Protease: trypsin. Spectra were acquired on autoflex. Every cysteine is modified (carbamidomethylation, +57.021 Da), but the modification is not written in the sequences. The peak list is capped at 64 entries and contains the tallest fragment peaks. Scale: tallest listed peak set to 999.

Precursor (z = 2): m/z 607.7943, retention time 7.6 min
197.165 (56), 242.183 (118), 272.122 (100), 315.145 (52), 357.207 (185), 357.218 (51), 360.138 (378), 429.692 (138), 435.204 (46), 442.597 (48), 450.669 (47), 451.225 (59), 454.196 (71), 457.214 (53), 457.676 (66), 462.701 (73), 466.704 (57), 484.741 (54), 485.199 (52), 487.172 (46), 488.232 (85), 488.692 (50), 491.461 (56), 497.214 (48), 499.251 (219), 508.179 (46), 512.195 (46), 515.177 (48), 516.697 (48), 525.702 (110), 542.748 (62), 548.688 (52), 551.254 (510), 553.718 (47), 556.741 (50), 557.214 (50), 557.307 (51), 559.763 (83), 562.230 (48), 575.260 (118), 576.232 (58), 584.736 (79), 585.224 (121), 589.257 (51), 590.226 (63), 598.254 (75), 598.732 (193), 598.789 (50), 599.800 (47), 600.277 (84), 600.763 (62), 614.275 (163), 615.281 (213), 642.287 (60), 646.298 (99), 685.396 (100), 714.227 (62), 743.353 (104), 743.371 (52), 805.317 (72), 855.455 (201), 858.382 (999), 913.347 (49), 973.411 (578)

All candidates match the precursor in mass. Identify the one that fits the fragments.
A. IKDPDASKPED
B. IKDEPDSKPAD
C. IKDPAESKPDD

Selected: A, IKDPDASKPED. The counts of b and y ions that match are 11 for A, 6 for B and 6 for C.

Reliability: 99%
Annotation:
242.183  b(2)+
315.145  y(6)-NH3++
357.218  b(3)+
360.138  y(3)+
429.692  y(8)++
488.232  y(4)+
499.251  internal-PDASK
542.748  y(10)-NH3++
551.254  y(10)++
575.260  y(5)+
598.789  p-H2O++
646.298  y(6)+
855.455  b(8)+
858.382  y(8)+
973.411  y(9)+